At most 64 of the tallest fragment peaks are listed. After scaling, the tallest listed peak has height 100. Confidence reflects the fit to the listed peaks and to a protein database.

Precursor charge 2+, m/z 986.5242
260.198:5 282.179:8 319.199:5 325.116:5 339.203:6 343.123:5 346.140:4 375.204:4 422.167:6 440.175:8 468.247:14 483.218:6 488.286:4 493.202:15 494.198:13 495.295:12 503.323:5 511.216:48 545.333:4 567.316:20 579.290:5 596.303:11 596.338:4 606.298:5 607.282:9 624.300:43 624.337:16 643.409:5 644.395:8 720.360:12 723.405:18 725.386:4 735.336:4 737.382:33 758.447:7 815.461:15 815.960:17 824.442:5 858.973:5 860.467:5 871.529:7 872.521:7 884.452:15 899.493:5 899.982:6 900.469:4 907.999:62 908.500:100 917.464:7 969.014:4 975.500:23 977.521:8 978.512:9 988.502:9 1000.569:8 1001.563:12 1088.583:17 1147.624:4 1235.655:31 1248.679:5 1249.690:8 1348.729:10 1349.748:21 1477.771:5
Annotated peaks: 260.198 [y2 +LK], 545.333 [y5 +DGI], 644.395 [y6 +V], 872.521 [y8 +ID], 1001.563 [y9 +E], 1249.690 [y11 +TF], 1348.729 [y12 +V], 1477.771 [y13 +E], 908.500 [y16++ +PQI], 495.295 [b5], 624.337 [b6 +E], 723.405 [b7 +V], 824.442 [b8 +T], 899.493 [y16-H2O++], 899.982 [y16-NH3++], 596.338 [a6], 977.521 [p-H2O++], 339.203 [internal PQI], 468.247 [internal PQIE], 567.316 [internal PQIEV]
Interpretation: GVPQIEVTFEIDVDGILK - 0.90
Modified residues: none | Molecular formula: C90H146N20O29 | Matched intensity: 34% | Backbone bonds with an ion: 10 of 17 | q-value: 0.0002 | Order taken from the database: G1-V2, P3-I5, I11-D12, D14-I16, L17-K18

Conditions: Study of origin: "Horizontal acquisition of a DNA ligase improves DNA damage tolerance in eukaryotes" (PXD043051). The sample was obtained from Adineta vaga. Experimental condition: material: whole animal soluble protein extract. The protease here was trypsin. The mass spectrometer was timsTOF Pro.